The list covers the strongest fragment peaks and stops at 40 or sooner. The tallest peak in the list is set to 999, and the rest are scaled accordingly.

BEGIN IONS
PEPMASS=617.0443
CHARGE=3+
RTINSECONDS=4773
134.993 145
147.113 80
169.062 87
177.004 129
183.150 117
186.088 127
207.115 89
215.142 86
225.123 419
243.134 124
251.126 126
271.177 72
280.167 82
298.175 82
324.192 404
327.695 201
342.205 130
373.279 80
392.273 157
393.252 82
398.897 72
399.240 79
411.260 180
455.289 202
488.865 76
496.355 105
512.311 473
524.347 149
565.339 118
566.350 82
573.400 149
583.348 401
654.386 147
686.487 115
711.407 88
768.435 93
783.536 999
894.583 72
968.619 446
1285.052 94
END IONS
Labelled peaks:
* 147.113 = y1
* 373.279 = y3
* 573.400 = y5
* 686.487 = y6
* 783.536 = y7
* 392.273 = y7 2+
* 968.619 = y9
* 243.134 = b2
* 342.205 = b3
* 455.289 = b4
* 512.311 = b5
* 583.348 = b6
* 654.386 = b7
* 711.407 = b8
* 768.435 = b9
* 225.123 = b2-H2O
* 324.192 = b3-H2O
* 565.339 = b6-H2O
* 215.142 = a2
* 186.088 = internal GQ
* 411.260 = internal PLSL
* 524.347 = internal PLSLL
Call: (ac)-VTVLGAAGGIGQPLSLLLK
Conf.: 0.90
PTMs: acetylation on the N-terminus; Calculated mass: 1848.1084 Da; Intensity explained: 74%; Bond coverage: 14 of 18; Protein: Malate dehydrogenase (FUG_LOCUS477691, A0A2H3HBP4); Protein positions: 22-40; Neutral mass: 1848.111 Da; Order not shown by the fragments: V1-T2, G11-Q12, S15-L16

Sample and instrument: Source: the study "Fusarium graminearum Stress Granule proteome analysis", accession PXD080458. The sample originates from Fusarium graminearum. The sample: extract: stress granule-enriched fraction. Proteins were subjected to digestion with trypsin. Acquisition instrument: Q Exactive.